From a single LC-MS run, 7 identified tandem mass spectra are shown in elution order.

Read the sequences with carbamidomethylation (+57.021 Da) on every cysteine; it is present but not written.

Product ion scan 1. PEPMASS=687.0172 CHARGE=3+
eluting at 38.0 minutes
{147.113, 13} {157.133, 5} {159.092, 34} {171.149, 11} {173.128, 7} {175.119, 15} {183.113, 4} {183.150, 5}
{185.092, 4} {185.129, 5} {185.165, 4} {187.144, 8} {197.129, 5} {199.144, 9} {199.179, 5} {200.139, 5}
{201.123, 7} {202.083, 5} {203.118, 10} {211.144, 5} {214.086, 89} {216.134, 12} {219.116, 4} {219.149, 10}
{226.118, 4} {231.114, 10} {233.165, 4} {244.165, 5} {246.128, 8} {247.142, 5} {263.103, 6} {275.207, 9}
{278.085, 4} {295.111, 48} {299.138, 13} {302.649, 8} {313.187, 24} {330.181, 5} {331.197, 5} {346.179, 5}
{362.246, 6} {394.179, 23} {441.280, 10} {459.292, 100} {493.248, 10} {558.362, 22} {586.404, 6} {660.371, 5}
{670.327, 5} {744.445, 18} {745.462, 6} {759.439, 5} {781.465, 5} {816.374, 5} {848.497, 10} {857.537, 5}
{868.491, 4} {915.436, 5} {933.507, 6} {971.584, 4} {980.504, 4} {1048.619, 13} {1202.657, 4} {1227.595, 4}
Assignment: FM[Oxidation]VVFDTGSSNLWVPSKK picked at isotope +1, probability 0.99
Explained intensity: 55%
Backbone bonds with an ion: 12 of 17
Species: Echinococcus multilocularis
Measured neutral mass: 2058.030 Da (M+1 peak)
What each peak is: y1 = 147.113; imm W = 159.092; int. VV-CO = 171.149; int. PS = 185.092; int. VP = 197.129; int. VV = 199.144; int. SN = 202.083; int. SK = 216.134; b2-CH4SO = 231.114; int. FD = 263.103; y2 = 275.207; b2 = 295.111; int. PSK = 313.187; b3-CH4SO = 330.181; int. M[Oxidation]VV = 346.179; y3 = 362.246; b3 = 394.179; y4-H2O = 441.280; y4 = 459.292; b4 = 493.248; y5 = 558.362; y6 = 744.445; y7 = 857.537; y8 = 971.584; y11 = 1202.657

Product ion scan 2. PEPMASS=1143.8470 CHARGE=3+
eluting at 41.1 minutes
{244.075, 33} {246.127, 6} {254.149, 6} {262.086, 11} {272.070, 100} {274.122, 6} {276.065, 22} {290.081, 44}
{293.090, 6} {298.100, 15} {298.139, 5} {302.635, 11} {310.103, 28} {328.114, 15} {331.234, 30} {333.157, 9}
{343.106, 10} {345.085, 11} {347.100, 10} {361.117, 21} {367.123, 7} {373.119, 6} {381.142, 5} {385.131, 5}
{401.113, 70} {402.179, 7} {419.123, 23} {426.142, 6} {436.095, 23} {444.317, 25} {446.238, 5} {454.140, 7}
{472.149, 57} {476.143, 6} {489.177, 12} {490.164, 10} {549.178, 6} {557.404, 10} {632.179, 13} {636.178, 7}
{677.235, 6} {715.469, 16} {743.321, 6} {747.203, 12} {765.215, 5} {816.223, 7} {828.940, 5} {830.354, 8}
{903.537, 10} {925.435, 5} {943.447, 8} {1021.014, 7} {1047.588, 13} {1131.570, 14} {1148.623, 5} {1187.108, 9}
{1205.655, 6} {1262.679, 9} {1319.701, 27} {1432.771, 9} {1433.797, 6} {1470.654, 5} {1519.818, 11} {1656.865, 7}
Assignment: ECEACDCLQGFQLCHSLGGGTGSGMGTLLIAK picked at isotope +2, probability 0.98
Explained intensity: 74%
Backbone bonds with an ion: 18 of 31
Species: Echinococcus multilocularis
Measured neutral mass: 3428.519 Da (M+2 peak)
What each peak is: int. CL-CO = 246.127; a2 = 262.086; b2-H2O = 272.070; int. CL = 274.122; int. CD = 276.065; b2 = 290.081; y3 = 331.234; int. QGF = 333.157; int. CEA-H2O = 343.106; int. ACD = 347.100; int. CEA = 361.117; int. CHS = 385.131; b3-H2O = 401.113; int. CLQ = 402.179; b3 = 419.123; int. CDC = 436.095; y4 = 444.317; int. LQGF = 446.238; b4-H2O = 472.149; int. EACD = 476.143; b4 = 490.164; int. CDCL = 549.178; y5 = 557.404; b5-H2O = 632.179; y7 = 715.469; b6-H2O = 747.203; b6 = 765.215; y18++ = 828.940; y9 = 903.537; y21-NH3++ = 1021.014; y11 = 1047.588; y23++ = 1131.570; y12 = 1148.623; y13 = 1205.655; y14 = 1262.679; y15 = 1319.701; y16 = 1432.771; y17 = 1519.818; y18 = 1656.865

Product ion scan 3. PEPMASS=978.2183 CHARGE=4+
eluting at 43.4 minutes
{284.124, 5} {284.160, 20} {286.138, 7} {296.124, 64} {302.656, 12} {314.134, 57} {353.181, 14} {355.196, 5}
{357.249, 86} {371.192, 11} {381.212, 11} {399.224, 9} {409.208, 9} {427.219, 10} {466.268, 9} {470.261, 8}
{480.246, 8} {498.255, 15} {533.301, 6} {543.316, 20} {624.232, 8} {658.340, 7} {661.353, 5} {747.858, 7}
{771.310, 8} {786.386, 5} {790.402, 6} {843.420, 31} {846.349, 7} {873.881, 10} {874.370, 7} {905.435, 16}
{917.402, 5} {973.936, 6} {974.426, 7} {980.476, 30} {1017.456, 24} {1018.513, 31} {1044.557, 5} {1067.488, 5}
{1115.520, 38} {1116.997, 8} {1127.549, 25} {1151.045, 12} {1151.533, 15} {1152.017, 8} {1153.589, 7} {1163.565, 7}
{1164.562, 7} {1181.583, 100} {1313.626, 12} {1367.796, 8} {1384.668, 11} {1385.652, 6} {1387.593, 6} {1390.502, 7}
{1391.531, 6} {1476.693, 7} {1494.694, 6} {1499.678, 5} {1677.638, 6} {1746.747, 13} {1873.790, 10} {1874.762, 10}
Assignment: KSGLFQEDLYPDTIAPVSSISCDAWFHGQDADPIK picked at isotope +2, probability 0.99
Explained intensity: 76%
Backbone bonds with an ion: 21 of 34
Species: Echinococcus multilocularis
Measured neutral mass: 3908.844 Da (M+2 peak)
What each peak is: int. ADP = 284.124; int. PVS = 284.160; int. PDT-H2O = 296.124; int. PDT = 314.134; int. APVS = 355.196; y3 = 357.249; int. PVSS = 371.192; int. PDTI = 427.219; int. PDTIA = 498.255; b5 = 533.301; y5 = 543.316; y6 = 658.340; b13++ = 747.858; y7 = 786.386; b7 = 790.402; y8 = 843.420; y15++ = 873.881; b8 = 905.435; y17++ = 973.936; y9 = 980.476; y18++ = 1017.456; b9 = 1018.513; y20++ = 1115.520; y10 = 1127.549; y21++ = 1151.045; a10 = 1153.589; b10-H2O = 1163.565; b10-NH3 = 1164.562; b10 = 1181.583; y11 = 1313.626; y12 = 1384.668; b13-H2O = 1476.693; b13 = 1494.694; y13 = 1499.678; y15 = 1746.747

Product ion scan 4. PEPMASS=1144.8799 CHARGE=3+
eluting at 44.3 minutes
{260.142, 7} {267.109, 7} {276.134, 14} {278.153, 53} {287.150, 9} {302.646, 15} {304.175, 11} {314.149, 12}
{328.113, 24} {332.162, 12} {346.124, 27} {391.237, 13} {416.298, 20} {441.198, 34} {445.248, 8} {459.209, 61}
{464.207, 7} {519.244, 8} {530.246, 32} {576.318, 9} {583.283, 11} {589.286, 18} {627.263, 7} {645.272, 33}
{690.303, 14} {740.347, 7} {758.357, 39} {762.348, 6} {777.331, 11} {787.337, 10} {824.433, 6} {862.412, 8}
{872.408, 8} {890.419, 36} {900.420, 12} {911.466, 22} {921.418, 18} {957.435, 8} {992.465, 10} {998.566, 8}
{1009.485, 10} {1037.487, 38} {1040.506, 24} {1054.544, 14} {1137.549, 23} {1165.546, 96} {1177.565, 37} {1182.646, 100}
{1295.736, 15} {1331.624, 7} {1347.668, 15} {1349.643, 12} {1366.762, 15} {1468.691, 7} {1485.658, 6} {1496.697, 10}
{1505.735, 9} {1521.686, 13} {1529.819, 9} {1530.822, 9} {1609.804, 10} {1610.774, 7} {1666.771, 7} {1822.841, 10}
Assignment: FRCPESLFQPSFLGMESAGIHESTFNAIMK picked at isotope +1, probability 0.99
Explained intensity: 49%
Backbone bonds with an ion: 19 of 29
Measured neutral mass: 3431.618 Da (M+1 peak)
What each peak is: y2-H2O = 260.142; int. HE = 267.109; int. FQ = 276.134; y2 = 278.153; b2-NH3 = 287.150; b2 = 304.175; int. PSF-H2O = 314.149; int. PSF = 332.162; y3 = 391.237; y4-NH3 = 445.248; b3 = 464.207; b8++ = 519.244; y5 = 576.318; y10++ = 589.286; b5 = 690.303; b12-NH3++ = 740.347; b6 = 777.331; y7 = 824.433; b7-H2O = 872.408; b7 = 890.419; y8 = 911.466; a8 = 1009.485; b8 = 1037.487; y9 = 1040.506; a9 = 1137.549; b9 = 1165.546; y10 = 1177.565; b11-H2O = 1331.624; y12 = 1347.668; b11 = 1349.643; b12 = 1496.697; y14 = 1505.735; y17 = 1822.841

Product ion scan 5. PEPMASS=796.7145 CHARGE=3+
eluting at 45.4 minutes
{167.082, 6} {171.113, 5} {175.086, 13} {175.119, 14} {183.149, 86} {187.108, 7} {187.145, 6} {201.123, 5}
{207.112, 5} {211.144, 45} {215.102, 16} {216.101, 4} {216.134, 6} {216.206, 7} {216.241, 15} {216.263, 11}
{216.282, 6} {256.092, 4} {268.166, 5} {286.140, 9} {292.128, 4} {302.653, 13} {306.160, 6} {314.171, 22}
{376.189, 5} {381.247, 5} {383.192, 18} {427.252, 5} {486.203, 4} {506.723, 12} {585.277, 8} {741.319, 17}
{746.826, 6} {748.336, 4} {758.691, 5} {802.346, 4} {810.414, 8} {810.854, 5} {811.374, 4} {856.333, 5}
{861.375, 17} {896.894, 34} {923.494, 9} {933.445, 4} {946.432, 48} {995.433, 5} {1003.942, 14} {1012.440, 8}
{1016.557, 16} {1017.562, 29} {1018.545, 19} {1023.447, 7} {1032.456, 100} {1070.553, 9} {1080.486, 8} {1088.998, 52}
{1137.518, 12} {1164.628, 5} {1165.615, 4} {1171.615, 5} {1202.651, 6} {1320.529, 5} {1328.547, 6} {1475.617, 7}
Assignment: LPIGDVATQFFADRDMFCAGR picked at isotope +1, probability 0.99
Explained intensity: 67%
Backbone bonds with an ion: 13 of 20
Species: Echinococcus multilocularis
Measured neutral mass: 2387.122 Da (M+1 peak)
What each peak is: int. IG = 171.113; y1 = 175.119; a2 = 183.149; int. DV-CO = 187.108; b2 = 211.144; int. DV = 215.102; int. PIG = 268.166; int. IGD = 286.140; b4 = 381.247; int. PIGD = 383.192; y8++ = 506.723; y6 = 741.319; y12++ = 746.826; y13-NH3++ = 802.346; y13++ = 810.854; y7 = 856.333; y14++ = 861.375; y15++ = 896.894; y16++ = 946.432; y17++ = 1003.942; y8 = 1012.440; y18-H2O++ = 1023.447; y18++ = 1032.456; y19-NH3++ = 1080.486; y19++ = 1088.998; y20++ = 1137.518; b11-H2O = 1171.615; y11-NH3 = 1328.547; y12-NH3 = 1475.617

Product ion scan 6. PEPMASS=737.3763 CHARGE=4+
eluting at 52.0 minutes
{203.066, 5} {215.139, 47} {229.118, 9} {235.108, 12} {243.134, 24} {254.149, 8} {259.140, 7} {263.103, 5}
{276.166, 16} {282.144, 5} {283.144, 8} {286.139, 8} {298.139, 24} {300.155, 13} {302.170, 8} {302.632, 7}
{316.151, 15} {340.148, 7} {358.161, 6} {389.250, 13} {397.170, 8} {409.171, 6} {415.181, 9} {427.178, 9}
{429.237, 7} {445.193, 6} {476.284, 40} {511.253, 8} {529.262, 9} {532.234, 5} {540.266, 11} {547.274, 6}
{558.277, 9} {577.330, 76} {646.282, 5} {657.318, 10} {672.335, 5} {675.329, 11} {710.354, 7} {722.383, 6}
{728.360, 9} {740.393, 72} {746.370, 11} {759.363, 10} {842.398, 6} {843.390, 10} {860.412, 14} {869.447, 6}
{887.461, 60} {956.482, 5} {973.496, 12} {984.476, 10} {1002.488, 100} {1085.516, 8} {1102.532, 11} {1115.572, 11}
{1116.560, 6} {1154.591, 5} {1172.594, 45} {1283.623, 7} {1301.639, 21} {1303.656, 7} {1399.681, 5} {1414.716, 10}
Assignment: TLSSSAQANIEIDSLLEGIDFYTSITR picked at isotope +2, probability 0.99
Explained intensity: 87%
Backbone bonds with an ion: 19 of 26
Measured neutral mass: 2945.476 Da (M+2 peak)
What each peak is: int. DS = 203.066; b2 = 215.139; int. ID = 229.118; int. DF-CO = 235.108; int. IE = 243.134; y2-NH3 = 259.140; int. DF = 263.103; y2 = 276.166; int. LEG-H2O = 282.144; int. GID = 286.139; int. IDS-H2O = 298.139; int. LEG = 300.155; b3 = 302.170; int. IDS = 316.151; int. EID-H2O = 340.148; int. EID = 358.161; y3 = 389.250; int. EGID = 415.181; int. IDSL = 429.237; int. EIDS = 445.193; y4 = 476.284; b6-H2O = 529.262; b6 = 547.274; y5 = 577.330; b7-H2O = 657.318; b7 = 675.329; y6-H2O = 722.383; b8-H2O = 728.360; y6 = 740.393; b8 = 746.370; b9-H2O = 842.398; b9-NH3 = 843.390; b9 = 860.412; y7-H2O = 869.447; y7 = 887.461; b10 = 973.496; y8-H2O = 984.476; y8 = 1002.488; b11-NH3 = 1085.516; b11 = 1102.532; y9 = 1115.572; y10-H2O = 1154.591; y10 = 1172.594; y11-H2O = 1283.623; y11 = 1301.639; b14-H2O = 1399.681; y12 = 1414.716

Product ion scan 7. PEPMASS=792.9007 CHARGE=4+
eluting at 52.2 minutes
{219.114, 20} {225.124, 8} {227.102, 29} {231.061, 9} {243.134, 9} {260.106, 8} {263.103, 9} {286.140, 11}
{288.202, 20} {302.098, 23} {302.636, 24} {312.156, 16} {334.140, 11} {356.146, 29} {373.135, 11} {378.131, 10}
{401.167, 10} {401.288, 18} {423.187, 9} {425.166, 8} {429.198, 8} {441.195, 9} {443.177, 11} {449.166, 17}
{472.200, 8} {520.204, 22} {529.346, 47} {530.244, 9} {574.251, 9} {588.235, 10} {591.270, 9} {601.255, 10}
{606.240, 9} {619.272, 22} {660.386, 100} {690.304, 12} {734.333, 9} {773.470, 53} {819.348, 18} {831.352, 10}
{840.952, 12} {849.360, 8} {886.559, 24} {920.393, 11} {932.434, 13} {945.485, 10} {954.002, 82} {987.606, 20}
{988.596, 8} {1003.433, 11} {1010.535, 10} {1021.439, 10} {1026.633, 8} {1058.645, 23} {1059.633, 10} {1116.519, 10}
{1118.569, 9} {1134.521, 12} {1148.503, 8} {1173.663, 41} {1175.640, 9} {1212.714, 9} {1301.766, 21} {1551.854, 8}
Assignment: AFDDAVAELDTLPEESYKDATLIMQLLR picked at isotope +1, probability 0.99
Explained intensity: 78%
Backbone bonds with an ion: 22 of 27
Species: Echinococcus multilocularis
Measured neutral mass: 3167.574 Da (M+1 peak)
What each peak is: b2 = 219.114; int. EL-H2O = 225.124; int. PE = 227.102; int. DD = 231.061; int. EL = 243.134; int. MQ = 260.106; int. FD = 263.103; int. DAV = 286.140; y2 = 288.202; int. DDA = 302.098; b3 = 334.140; int. PEE = 356.146; int. FDD = 378.131; int. DDAV = 401.167; y3 = 401.288; int. AELD = 429.198; int. PEES = 443.177; b4 = 449.166; b5 = 520.204; y4 = 529.346; b6-H2O = 601.255; int. PEESY = 606.240; b6 = 619.272; y5 = 660.386; b7 = 690.304; int. PEESYK = 734.333; y6 = 773.470; b8 = 819.348; y14++ = 840.952; y7 = 886.559; b9 = 932.434; y25+++ = 945.485; y16++ = 954.002; y8 = 987.606; y17++ = 1010.535; y9 = 1058.645; y19++ = 1118.569; b11 = 1148.503; y10 = 1173.663; y11 = 1301.766; y13 = 1551.854

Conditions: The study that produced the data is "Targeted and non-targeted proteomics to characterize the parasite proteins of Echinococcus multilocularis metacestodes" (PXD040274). This sample is of Echinococcus multilocularis origin. The study characterises the proteome of in vitro grown Echinococcus multilocularis metacestodes, comparing vesicle tissue, vesicle fluid and conditioned culture medium, plus vesicle fluid from infected mice, and uses targeted proteomics to follow uptake of HA-tagged antigen B subunits. Sample conditions: material: metacestode vesicle tissue; method: nanoLC C18, Q Exactive, data-dependent label-free. Proteolysis was carried out with trypsin. MS2 fragmentation method: HCD.